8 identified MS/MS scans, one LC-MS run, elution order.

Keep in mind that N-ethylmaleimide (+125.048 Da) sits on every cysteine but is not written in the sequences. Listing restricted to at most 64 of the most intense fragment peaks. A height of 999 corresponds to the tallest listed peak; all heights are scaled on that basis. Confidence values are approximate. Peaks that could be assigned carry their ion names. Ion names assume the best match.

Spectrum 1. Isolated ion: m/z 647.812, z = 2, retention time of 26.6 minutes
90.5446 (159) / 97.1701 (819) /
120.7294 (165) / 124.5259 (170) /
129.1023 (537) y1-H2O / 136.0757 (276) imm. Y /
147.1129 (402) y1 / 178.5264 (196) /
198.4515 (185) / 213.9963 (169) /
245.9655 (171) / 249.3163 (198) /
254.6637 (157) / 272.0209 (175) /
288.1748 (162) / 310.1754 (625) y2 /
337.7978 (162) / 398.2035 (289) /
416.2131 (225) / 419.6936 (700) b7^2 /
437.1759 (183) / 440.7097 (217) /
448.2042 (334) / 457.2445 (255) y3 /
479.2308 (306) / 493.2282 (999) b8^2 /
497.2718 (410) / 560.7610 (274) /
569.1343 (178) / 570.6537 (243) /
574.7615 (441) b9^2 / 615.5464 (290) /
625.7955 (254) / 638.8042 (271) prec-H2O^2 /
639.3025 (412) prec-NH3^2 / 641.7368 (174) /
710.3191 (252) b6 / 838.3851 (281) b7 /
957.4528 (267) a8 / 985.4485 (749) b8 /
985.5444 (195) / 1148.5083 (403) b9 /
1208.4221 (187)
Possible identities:
1. TREHGEQFYK - probable, 90%
Modifications: none
Formula: C57H83N17O18
Protein match: Nucleoprotein TPR (Mgtor, A1Z8P9)
Residues: 957-966

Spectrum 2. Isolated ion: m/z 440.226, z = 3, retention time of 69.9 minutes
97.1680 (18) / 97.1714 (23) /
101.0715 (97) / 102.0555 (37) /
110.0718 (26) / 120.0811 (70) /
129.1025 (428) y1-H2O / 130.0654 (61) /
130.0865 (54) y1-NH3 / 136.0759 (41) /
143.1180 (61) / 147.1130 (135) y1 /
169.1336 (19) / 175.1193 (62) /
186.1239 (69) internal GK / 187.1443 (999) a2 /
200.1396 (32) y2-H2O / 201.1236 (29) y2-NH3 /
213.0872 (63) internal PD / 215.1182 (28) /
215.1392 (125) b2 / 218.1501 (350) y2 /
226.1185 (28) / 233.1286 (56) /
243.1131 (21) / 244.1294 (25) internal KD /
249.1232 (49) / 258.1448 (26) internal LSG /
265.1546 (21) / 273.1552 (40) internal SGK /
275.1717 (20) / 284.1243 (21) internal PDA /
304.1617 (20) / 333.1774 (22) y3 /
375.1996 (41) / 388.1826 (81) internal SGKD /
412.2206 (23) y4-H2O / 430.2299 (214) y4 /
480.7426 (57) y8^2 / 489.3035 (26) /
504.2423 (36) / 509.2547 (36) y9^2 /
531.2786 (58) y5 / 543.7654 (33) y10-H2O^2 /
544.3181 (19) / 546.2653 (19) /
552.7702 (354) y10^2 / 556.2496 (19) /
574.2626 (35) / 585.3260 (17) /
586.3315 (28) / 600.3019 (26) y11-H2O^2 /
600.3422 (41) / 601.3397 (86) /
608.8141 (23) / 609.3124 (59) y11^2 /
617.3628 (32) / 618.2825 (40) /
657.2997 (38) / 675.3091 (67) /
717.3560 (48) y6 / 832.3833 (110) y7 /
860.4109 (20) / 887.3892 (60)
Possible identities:
1. TLSGKDWTPDAK - secure, 99%
Modifications: none
Formula: C58H91N15O20

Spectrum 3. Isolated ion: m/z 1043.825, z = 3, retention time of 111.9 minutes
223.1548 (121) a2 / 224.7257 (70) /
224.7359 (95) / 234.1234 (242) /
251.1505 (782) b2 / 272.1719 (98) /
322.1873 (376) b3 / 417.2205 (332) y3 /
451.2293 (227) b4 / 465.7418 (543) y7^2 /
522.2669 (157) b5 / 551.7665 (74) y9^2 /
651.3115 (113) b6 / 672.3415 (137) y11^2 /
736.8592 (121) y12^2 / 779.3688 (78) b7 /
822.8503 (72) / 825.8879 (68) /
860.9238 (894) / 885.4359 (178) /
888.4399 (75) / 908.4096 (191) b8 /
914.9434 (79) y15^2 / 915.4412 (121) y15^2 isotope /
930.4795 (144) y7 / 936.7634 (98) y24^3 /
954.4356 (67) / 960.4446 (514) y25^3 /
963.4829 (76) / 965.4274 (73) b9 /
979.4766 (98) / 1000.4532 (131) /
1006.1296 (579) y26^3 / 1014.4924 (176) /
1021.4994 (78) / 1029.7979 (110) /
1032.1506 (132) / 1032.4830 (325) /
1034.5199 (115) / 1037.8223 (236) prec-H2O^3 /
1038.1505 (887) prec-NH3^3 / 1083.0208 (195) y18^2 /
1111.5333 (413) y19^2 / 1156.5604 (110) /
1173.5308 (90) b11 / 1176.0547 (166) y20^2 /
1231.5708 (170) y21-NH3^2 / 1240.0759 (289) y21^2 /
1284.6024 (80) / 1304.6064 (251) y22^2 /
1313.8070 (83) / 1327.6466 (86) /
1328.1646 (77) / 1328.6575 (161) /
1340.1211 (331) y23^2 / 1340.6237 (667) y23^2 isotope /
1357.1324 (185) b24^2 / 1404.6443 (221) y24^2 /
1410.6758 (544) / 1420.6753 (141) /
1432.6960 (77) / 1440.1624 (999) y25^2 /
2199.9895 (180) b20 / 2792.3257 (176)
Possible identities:
1. LHAEAEQEGHAQNLEEQLGDLREDNQR - secure, 99%
Modifications: none
Formula: C127H201N43O50
Protein match: Golgi microtubule-associated protein, isoform D (Gmap, A0A4D6K5M0)
Residues: 432-458

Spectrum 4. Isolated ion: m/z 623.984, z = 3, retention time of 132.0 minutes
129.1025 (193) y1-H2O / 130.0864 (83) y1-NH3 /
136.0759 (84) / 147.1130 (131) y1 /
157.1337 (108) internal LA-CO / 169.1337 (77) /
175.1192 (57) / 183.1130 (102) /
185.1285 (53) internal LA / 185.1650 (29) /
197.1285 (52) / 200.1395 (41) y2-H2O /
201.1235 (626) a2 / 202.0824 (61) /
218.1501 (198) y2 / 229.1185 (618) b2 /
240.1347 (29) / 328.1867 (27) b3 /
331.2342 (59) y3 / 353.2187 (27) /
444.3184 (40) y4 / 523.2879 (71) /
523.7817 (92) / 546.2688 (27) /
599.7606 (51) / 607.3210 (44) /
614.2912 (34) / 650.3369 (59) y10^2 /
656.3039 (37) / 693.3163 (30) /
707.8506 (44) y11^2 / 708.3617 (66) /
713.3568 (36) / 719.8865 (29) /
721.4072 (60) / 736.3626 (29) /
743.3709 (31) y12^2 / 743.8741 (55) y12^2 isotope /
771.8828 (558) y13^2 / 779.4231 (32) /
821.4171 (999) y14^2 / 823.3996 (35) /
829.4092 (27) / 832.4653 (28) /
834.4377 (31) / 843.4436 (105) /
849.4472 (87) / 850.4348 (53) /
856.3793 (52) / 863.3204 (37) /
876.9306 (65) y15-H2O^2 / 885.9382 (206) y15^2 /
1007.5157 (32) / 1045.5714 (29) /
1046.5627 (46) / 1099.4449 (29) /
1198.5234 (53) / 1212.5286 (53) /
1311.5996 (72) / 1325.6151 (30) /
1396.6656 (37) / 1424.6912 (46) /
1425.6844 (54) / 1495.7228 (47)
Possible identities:
1. VEVGADRVDQCELLAK - secure, 99%
Modifications: only the fixed ones
Formula: C79H132N22O28S
Protein match: Karst, isoform E (kst, A8JNJ6)
Residues: 1919-1934

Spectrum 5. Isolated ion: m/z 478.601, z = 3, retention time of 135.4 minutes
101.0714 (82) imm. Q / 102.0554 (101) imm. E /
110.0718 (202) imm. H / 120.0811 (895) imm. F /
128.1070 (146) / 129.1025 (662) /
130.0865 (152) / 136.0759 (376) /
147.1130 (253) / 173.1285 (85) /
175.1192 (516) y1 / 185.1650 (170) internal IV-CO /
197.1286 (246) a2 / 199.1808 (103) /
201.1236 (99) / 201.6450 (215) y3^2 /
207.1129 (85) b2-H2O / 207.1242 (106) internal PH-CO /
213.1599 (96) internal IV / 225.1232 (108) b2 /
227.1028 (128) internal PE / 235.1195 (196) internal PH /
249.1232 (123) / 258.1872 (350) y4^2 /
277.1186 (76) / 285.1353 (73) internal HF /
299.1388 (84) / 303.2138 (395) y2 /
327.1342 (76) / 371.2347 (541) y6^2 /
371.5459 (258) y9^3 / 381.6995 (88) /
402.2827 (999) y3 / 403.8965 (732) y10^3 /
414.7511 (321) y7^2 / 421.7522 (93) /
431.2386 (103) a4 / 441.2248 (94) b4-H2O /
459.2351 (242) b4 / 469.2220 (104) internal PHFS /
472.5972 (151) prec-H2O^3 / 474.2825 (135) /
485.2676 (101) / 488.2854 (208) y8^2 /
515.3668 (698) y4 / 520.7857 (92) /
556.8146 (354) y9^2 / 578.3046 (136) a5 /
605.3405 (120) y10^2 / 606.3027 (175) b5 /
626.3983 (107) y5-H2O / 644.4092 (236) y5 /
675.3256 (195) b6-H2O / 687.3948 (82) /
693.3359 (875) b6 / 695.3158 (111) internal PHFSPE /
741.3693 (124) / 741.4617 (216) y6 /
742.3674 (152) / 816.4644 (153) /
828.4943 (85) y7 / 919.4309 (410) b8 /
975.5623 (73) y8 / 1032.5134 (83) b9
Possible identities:
1. [Gln->pyro-Glu]-QLPHFSPEIVKR - secure, 99%
Modifications: cyclisation to pyroglutamate on the N-terminus
Formula: C67H104N18O17
Protein match: U5 small nuclear ribonucleoprotein 200 kDa helicase (Brr2, Q9VUV9)
Residues: 1966-1977

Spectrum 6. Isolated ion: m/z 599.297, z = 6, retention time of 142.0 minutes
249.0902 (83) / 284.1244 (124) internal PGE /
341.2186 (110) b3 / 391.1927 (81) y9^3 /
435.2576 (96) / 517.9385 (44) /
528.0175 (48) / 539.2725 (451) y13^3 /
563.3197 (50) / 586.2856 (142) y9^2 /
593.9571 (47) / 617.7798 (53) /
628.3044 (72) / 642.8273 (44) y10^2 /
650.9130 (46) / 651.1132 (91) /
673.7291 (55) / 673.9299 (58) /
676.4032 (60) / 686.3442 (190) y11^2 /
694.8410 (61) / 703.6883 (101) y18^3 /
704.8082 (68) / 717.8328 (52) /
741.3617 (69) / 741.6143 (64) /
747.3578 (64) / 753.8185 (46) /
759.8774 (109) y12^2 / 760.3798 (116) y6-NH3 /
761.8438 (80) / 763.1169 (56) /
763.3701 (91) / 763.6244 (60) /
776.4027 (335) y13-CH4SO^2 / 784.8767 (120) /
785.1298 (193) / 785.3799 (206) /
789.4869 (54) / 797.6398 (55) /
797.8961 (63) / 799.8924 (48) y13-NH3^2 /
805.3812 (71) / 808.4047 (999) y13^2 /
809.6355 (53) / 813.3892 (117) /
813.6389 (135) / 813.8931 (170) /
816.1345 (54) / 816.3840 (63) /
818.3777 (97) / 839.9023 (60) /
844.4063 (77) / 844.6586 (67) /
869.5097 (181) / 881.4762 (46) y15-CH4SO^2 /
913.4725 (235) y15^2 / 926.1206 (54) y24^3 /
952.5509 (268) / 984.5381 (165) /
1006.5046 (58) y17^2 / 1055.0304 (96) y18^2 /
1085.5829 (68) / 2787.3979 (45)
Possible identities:
1. NLINSSWSDHEAKPGEPIPFSIHEQDRAM[Oxidation]IR - probable, 90%
Modifications: oxidation on M29
Formula: C156H240N46O50S
Protein match: GH01576p (msk, Q86NK4)
Residues: 64-94

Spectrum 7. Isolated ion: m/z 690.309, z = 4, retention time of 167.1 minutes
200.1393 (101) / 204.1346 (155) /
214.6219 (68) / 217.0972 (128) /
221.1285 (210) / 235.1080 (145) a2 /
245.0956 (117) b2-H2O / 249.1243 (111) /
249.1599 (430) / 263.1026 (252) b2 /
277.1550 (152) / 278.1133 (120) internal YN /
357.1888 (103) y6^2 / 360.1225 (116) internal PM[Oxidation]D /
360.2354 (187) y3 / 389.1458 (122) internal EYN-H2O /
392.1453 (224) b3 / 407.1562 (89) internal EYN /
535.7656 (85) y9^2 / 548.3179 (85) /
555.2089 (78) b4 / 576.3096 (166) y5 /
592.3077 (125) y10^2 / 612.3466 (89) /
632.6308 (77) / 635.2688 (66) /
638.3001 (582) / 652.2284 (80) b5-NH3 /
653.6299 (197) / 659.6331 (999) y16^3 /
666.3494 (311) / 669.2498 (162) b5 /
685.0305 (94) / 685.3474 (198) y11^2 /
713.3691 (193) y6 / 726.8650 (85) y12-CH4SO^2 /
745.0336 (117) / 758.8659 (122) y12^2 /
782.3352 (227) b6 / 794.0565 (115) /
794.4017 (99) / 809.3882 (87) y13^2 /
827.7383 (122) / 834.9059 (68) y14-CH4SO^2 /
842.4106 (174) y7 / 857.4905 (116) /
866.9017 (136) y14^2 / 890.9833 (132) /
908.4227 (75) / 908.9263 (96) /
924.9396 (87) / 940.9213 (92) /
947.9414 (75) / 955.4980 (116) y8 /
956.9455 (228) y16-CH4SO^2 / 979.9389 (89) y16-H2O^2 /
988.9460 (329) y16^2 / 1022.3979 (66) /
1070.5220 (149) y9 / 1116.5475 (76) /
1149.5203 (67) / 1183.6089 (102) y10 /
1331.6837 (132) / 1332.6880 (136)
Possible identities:
1. FDEYNIPM[Oxidation]DTM[Oxidation]WLDIEHTDGKR - secure, 99%
Modifications: oxidation on M8 and oxidation on M11
Formula: C120H176N30O41S2
Protein match: Glucosidase II subunit alpha (GCS2alpha, Q7KMM4)
Residues: 394-415

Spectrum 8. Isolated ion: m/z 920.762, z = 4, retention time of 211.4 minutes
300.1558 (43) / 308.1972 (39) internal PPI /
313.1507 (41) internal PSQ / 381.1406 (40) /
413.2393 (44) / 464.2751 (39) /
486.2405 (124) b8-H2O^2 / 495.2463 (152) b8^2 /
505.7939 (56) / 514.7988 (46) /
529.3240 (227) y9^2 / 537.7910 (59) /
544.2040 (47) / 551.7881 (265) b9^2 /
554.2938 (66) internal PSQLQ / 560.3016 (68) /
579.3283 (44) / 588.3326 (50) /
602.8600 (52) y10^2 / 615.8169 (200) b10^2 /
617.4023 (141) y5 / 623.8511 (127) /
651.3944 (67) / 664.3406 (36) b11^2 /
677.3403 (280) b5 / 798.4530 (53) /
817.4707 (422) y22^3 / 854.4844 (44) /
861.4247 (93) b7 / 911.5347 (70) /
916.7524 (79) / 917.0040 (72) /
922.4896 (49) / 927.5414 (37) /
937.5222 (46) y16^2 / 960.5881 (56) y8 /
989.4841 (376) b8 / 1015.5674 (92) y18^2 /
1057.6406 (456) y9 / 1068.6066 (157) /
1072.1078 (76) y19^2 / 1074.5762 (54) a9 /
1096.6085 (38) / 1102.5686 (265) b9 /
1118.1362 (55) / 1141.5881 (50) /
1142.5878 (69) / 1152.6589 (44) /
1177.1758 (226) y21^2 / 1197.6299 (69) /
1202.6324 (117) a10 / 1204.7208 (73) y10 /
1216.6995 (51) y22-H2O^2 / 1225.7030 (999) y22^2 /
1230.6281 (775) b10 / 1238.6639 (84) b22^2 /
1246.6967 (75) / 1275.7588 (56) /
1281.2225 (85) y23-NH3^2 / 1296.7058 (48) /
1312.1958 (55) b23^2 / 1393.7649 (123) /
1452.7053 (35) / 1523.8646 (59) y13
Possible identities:
1. FRFPEPSQLQPPILGVHNVTFAFPSQKPLFIK - probable, 90%
Modifications: none
Formula: C178H267N43O42

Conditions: The origin of the sample is Drosophila melanogaster. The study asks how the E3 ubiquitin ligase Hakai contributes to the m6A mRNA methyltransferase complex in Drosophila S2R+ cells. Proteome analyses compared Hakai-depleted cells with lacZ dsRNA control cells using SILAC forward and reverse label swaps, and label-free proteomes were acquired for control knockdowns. Digested with trypsin. Mass spectrometer Q Exactive Plus, fragmentation HCD.